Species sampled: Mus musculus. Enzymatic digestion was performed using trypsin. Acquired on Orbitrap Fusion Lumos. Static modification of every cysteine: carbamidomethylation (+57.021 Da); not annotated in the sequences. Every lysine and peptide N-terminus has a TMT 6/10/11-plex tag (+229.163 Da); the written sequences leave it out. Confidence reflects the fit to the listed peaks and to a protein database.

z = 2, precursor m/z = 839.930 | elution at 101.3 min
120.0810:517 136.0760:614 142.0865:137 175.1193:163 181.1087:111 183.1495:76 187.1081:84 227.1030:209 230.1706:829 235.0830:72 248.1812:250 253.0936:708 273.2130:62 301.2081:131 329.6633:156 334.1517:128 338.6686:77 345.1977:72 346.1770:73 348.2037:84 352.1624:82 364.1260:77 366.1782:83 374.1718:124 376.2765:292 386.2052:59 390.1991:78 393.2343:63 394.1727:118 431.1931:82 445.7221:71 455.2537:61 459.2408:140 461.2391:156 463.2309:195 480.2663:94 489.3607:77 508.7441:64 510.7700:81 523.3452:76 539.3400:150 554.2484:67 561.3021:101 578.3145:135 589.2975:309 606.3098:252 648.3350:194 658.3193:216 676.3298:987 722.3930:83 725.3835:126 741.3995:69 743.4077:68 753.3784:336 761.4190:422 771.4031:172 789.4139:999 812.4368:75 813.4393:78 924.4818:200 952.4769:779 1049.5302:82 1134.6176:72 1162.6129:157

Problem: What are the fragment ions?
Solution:
immonium F: 120.0810
immonium Y: 136.0760
intact tag: 230.1706
int. HD: 253.0936
a1: 273.2130
b1: 301.2081
int. PLH: 348.2037
int. HDV: 352.1624
int. LHD: 366.1782
y7++: 445.7221
b2: 461.2391
int. PLHD: 463.2309
a3: 561.3021
b3: 589.2975
a4: 648.3350
b4-H2O: 658.3193
b4: 676.3298
a5: 761.4190
b5-H2O: 771.4031
b5: 789.4139
a6: 924.4818
b6: 952.4769
b7: 1049.5302
a8: 1134.6176
b8: 1162.6129

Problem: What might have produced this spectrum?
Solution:
#1 ACQSIYPLHDVF (confidence 99%)

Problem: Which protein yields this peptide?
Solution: Small ribosomal subunit protein eS1 (Rps3a, P97351), residues 200 to 211 (not unique: other genes encoding it, 1).